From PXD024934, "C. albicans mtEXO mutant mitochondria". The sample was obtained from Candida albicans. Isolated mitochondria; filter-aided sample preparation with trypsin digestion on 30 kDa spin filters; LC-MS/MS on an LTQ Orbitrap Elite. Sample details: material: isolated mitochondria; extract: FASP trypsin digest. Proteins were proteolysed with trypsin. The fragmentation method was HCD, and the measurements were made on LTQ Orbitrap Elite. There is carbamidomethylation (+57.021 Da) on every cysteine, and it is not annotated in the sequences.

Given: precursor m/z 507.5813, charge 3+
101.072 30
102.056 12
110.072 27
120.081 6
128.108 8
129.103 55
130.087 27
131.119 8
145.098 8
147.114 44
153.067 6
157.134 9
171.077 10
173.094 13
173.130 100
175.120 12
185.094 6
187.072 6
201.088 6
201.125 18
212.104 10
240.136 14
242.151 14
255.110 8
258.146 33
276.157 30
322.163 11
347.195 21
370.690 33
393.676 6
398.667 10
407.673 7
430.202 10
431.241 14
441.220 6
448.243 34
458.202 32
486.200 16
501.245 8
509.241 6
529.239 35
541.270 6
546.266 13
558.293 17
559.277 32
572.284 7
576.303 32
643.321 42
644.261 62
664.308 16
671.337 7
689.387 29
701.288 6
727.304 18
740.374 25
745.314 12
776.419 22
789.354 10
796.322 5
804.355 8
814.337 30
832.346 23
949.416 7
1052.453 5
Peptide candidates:
- DRGEADTSLQTAEK | 99%
Mass error: +7.0 ppm; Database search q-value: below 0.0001; Taxon: Candida albicans; Neutral mass: 1519.722 Da
Marked peaks: 101.072 imm(Q), 102.056 imm(E), 129.103 y1-H2O, 130.087 y1-NH3, 145.098 internal TA-CO, 147.114 y1, 173.094 internal TA, 173.130 internal SL-CO, 187.072 internal GE, 201.088 internal EA, 201.125 internal SL, 242.151 internal LQ, 255.110 b2-NH3, 258.146 y2-H2O, 276.157 y2, 347.195 y3, 407.673 b8-H2O 2+, 448.243 y4, 458.202 b4, 501.245 a5, 529.239 b5, 558.293 y5-H2O, 559.277 y5-NH3, 576.303 y5, 644.261 b6, 689.387 y6, 727.304 b7-H2O, 745.314 b7, 776.419 y7, 804.355 a8, 814.337 b8-H2O, 832.346 b8